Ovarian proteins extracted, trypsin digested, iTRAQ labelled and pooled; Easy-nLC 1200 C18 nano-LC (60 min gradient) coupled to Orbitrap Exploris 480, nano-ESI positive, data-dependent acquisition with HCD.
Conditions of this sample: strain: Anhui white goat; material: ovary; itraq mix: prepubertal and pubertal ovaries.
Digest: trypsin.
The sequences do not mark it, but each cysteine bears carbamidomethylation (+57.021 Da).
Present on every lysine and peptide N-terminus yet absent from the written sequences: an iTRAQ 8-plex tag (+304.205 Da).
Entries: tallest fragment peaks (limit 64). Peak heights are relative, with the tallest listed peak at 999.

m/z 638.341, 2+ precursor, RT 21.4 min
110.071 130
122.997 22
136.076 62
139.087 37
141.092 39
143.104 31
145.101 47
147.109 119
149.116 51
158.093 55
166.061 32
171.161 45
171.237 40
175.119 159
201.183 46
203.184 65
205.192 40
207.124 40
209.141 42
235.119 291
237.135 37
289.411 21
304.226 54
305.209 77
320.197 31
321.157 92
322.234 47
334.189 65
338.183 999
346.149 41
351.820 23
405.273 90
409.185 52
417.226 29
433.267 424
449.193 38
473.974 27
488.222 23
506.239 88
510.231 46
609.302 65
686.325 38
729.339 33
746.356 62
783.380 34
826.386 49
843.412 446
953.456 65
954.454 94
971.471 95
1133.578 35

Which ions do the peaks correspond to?
110.071	imm(H)
136.076	imm(Y)
158.093	y1-NH3
175.119	y1
207.124	internal PH-CO
209.141	internal HV-CO
235.119	internal PH
237.135	internal HV
321.157	y2-NH3
334.189	internal PHV
338.183	y2
405.273	a1
409.185	internal HVGD
433.267	b1
506.239	internal PHVGD
510.231	y4
609.302	y5
729.339	y6-NH3
746.356	y6
826.386	y7-NH3
843.412	y7

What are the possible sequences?
QPHVGDYR (prob. 0.99)

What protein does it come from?
Proteasome activator complex subunit 1 (PSME1, A0A8C2NZC2), residues 191 to 198.

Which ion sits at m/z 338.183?
What appears at m/z 338.183 is y2, namely the last 2 residues (YR), charge 1+.

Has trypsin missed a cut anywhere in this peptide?
None were missed.